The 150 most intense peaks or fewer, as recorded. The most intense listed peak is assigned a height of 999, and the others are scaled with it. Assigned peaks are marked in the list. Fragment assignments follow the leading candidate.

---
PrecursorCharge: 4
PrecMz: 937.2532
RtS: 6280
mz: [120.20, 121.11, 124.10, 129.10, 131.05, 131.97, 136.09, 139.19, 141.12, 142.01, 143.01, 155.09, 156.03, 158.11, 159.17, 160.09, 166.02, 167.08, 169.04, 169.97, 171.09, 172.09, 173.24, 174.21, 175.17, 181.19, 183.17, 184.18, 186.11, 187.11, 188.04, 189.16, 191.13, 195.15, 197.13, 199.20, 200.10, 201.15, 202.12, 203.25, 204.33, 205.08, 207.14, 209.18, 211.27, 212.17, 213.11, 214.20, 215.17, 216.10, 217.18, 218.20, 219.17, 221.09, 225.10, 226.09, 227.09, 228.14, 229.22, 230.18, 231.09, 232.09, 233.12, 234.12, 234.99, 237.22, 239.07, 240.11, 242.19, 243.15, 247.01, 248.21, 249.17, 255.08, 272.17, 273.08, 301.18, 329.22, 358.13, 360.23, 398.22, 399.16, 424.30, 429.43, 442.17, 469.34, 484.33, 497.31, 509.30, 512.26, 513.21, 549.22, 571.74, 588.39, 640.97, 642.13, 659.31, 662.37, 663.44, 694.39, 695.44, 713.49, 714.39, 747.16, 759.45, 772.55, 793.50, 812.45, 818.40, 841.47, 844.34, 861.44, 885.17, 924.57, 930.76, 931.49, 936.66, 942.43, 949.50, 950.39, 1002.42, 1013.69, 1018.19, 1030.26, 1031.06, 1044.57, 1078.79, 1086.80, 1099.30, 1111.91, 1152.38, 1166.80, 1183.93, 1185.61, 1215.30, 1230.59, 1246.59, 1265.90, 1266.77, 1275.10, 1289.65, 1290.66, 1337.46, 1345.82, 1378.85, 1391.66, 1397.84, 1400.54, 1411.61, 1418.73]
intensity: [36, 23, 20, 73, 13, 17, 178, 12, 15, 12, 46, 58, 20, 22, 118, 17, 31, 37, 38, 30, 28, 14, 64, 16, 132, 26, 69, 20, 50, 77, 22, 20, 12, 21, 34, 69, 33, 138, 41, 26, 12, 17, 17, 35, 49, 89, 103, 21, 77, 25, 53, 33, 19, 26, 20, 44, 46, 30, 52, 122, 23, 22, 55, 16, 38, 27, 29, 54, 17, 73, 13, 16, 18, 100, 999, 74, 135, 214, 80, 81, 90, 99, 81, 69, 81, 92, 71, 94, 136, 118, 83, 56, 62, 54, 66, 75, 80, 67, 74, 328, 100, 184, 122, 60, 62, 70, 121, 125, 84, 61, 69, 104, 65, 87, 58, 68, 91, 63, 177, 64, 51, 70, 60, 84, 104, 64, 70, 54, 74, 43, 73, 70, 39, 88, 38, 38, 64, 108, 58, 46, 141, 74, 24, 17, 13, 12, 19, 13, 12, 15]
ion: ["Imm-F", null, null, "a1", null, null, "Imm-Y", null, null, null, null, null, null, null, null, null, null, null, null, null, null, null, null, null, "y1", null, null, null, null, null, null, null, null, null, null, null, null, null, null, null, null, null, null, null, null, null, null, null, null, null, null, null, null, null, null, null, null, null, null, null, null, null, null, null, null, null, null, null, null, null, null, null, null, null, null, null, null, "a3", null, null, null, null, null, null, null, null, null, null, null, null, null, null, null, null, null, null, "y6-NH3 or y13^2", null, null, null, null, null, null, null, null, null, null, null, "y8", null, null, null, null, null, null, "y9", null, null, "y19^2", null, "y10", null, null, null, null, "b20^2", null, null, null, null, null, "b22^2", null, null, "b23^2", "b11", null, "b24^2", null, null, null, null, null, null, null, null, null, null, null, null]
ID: RAEDLGYNVIVVPDHLGAPAPFPTLTAIAAATDTIR
Chance of being right: 0.90
Modified residues: none
Elemental formula: C169H269N45O51
Theoretical neutral mass: 3744.9839 Da
Share of listed intensity explained: 14%
Bond coverage: 10 of 35
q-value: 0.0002
Residues the ladder does not order: R1-V11, V12-G17, A18-A20, P21-F22, L25-T26, A29-I35

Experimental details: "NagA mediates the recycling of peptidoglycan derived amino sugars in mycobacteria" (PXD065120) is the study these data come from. This sample is of Mycolicibacterium smegmatis origin. Sample details: material: whole cells; medium: Middlebrook 7H9; time: mid-exponential phase (OD600 0.8); genotype: wild type. The digestion used trypsin. The measurements were made on Orbitrap Fusion. Fragment m/z values are accurate only to about 0.5.